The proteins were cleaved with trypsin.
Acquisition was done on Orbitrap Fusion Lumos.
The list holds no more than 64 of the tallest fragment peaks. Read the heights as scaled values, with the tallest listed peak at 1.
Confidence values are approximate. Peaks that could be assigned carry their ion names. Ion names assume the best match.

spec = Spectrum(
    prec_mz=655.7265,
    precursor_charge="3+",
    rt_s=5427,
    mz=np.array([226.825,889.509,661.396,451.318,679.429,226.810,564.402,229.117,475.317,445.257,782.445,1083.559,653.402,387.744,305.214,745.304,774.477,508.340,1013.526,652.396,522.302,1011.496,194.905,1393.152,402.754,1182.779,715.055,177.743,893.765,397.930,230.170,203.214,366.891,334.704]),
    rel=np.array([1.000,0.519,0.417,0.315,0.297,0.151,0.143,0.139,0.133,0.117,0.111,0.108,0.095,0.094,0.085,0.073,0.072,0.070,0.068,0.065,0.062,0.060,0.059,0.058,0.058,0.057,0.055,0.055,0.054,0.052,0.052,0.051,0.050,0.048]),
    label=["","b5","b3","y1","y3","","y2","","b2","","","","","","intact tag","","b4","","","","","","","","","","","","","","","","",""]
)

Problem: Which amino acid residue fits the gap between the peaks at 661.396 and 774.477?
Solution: Gap of 113.081 observed, consistent with residue mass 113.084 for leucine or isoleucine (L/I).

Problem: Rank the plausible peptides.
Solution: (tmtpro)-GLWIDLANVDIK(tmtpro) (0.99)

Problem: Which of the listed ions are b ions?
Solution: b2, b3, b4 and b5.

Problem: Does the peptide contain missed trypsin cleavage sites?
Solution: Zero.

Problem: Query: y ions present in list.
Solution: y1, y2 and y3.

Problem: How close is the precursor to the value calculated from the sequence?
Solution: By calculation the m/z is 655.7270, which means an error of -0.8 ppm.